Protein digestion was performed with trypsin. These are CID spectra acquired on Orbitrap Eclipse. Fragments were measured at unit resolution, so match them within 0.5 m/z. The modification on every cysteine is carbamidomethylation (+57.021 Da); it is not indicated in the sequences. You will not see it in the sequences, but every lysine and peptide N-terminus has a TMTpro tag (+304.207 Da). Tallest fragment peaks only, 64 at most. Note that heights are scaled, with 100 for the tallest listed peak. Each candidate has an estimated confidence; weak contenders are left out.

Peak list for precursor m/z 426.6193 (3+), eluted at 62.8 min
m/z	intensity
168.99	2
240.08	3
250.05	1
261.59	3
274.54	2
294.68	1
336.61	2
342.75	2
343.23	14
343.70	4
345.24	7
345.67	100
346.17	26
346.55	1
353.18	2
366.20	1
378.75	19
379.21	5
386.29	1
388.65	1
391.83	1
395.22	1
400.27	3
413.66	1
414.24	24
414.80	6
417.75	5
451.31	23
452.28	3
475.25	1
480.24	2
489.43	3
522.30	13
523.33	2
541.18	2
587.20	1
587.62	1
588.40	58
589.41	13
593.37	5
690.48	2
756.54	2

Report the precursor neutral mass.
Using (m/z − 1.00728) × 3, the mass is 1276.836 Da.

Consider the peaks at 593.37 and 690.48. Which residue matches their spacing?
A gap of 97.11 fits proline (P), residue mass 97.05.

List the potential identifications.
LAVPAAK (confident)

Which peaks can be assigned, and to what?
261.59: y2^2
343.23: b4^2
345.67: y4^2
378.75: b5^2
414.24: b6^2
451.31: y1
452.28: y1+i
489.43: b2
522.30: y2
523.33: y2+i
588.40: b3
589.41: b3+i
593.37: y3
690.48: y4
756.54: b5

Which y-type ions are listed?
y1, y2, y3 and y4.

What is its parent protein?
Acyl-CoA dehydrogenase family protein (J4032_10985, A0ABY3WIM6), residues 378 to 384; number of other genes with the same peptide: 1.

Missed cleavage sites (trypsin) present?
None present.